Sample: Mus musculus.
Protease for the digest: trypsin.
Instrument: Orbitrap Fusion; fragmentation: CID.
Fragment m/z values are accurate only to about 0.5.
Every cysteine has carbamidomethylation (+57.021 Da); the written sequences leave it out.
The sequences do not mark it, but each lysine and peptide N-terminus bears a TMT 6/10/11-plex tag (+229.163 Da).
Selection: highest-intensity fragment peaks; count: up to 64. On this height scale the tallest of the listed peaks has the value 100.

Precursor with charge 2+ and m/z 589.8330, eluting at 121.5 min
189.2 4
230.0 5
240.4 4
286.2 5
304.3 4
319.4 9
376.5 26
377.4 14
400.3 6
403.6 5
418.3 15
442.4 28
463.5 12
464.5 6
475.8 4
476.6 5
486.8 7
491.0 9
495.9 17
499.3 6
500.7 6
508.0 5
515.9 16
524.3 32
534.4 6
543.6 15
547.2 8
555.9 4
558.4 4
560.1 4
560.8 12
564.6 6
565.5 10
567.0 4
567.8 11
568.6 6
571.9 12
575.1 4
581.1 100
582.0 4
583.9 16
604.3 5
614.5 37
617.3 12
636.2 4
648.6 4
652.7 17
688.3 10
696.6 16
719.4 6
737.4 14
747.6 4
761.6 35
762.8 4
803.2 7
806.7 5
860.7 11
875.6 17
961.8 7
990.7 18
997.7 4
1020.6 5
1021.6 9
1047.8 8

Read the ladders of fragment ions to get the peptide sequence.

The precursor m/z of 589.8330 at charge 2+ translates to a neutral mass of 1177.651 Da.

y series, C-terminal end first, starting from the mass of water plus a proton (19.018):
y2 189.2: +170.2 = possibly A + V, or G + L/I (order not shown)
y3 304.3: +115.1 = D
y4 418.3: +114.0 = N
y5 565.5: +147.2 = F
y7 737.4: +171.9 = possibly A + T, or D + G (order not shown)
Whole peptide (MH+) minus the last y ion: 441.3 = possibly D + P, or L/I + V, after taking off the terminal +229.16 (order not shown)

Beginning at a proton (1.007), read the b ions from the N-terminus:
b2 442.4: +441.4 = possibly D + P, or L/I + V, after taking off the terminal +229.16 (order not shown)
b3 543.6: +101.2 = T
b4 614.5: +70.9 = A
b5 761.6: +147.1 = F
b6 875.6: +114.0 = N
b7 990.7: +115.1 = D
b8 1047.8: +57.1 = G
Last b ion to whole peptide (MH+, less water): 112.8 = L/I

Together the steps give <gap 441.4>TAFNDGL, with each open stretch written as its mass. Read L as L or I.

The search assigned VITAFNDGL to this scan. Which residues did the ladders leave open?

441.4 Da is [TMT6plex]-VI, whose residues add up to 441.315.
The whole peptide comes to 1177.655 Da, against 1177.651 measured.

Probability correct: 99%
Annotation: 189.2 -> y_2; 286.2 -> y_3-H2O; 304.3 -> y_3; 400.3 -> y_4-H2O; 418.3 -> y_4; 442.4 -> b_2; 543.6 -> b_3; 565.5 -> y_5; 581.1 -> precursor-H2O(2+); 614.5 -> b_4; 719.4 -> y_7-H2O; 737.4 -> y_7; 761.6 -> b_5; 762.8 -> b_5 isotope; 875.6 -> b_6; 990.7 -> b_7; 1047.8 -> b_8